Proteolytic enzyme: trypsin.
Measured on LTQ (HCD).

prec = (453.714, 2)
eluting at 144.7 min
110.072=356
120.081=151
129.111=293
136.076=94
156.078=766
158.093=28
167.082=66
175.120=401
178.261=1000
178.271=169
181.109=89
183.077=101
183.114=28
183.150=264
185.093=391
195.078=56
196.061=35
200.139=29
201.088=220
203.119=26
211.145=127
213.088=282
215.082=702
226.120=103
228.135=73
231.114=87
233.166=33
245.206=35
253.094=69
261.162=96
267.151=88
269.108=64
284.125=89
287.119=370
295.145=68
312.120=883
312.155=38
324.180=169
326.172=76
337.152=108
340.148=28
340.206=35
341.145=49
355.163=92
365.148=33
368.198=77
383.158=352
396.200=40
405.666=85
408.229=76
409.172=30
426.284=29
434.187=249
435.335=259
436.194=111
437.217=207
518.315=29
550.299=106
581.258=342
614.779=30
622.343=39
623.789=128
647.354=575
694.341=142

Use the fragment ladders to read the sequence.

Neutral precursor mass: 905.413 Da, from m/z 453.714 at charge 2+.

The y series goes from the C-terminus, and its starting value is water plus a proton (19.018):
y1 156.078: +137.060 = H
y2 287.119: +131.041 = M
y3 434.187: +147.068 = F
y4 581.258: +147.071 = F
y5 694.341: +113.083 = L/I
Subtracting the last y ion from MH+: 212.08 = maybe D + P; order not shown

b ions: N-terminus first, starting mass one proton (1.007):
b2 213.088: +212.081 = maybe D + P; order not shown
b3 326.172: +113.084 = L/I

Sequence with mass gaps: [gap 212.081]LFFMH. L = Leu or Ile.

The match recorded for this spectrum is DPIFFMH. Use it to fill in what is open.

The gap of 212.081 is DP, calculated 212.080.
The whole peptide comes to 905.411 Da, against 905.413 measured.

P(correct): 99%
Assignments:
m/z 156.078: y1
m/z 287.119: y2
m/z 434.187: y3
m/z 581.258: y4
m/z 694.341: y5
m/z 396.200: y6^2+
m/z 213.088: b2
m/z 326.172: b3
m/z 269.108: y2-H2O
m/z 195.078: b2-H2O
m/z 185.093: a2
m/z 408.229: internal IFF
m/z 110.072: imm(H)
m/z 120.081: imm(F)